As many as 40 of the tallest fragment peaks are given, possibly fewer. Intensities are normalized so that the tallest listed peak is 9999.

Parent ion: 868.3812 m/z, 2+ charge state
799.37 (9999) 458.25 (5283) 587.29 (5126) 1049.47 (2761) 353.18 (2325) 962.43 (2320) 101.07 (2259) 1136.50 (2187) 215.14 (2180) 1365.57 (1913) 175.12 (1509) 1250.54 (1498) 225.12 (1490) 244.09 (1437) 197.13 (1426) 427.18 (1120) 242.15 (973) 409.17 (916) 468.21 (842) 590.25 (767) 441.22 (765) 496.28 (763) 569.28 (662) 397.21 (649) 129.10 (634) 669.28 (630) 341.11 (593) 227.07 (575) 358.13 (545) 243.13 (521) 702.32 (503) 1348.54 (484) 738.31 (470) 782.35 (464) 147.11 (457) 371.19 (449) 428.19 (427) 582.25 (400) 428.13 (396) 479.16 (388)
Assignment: ELQDNSSYPDEPWR
Confidence in the match: almost certain
Calculated monoisotopic mass: 1734.7485 Da
Matched intensity: 85%
Peak assignments:
immonium Q 101.07
y1 175.12
a2 215.14
b2-H2O 225.12
int LQ 242.15
b2 243.13
int QD 244.09
b3-H2O 353.18
int QDN 358.13
b3 371.19
y3-NH3 441.22
y3 458.25
b4-H2O 468.21
y4-H2O 569.28
b5-H2O 582.25
y4 587.29
b6-H2O 669.28
y5 702.32
y12-H2O^2 738.31
y6-NH3 782.35
y6 799.37
y7 962.43
y8 1049.47
y9 1136.50
y10 1250.54
y11-NH3 1348.54
y11 1365.57

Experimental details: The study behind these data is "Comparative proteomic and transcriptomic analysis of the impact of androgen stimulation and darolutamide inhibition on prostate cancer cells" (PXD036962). The sample derives from Homo sapiens. The sample: strain: VCaP; material: prostate cancer cell line. Proteins were proteolysed with trypsin. Note that the data were acquired on Q Exactive Plus with HCD fragmentation.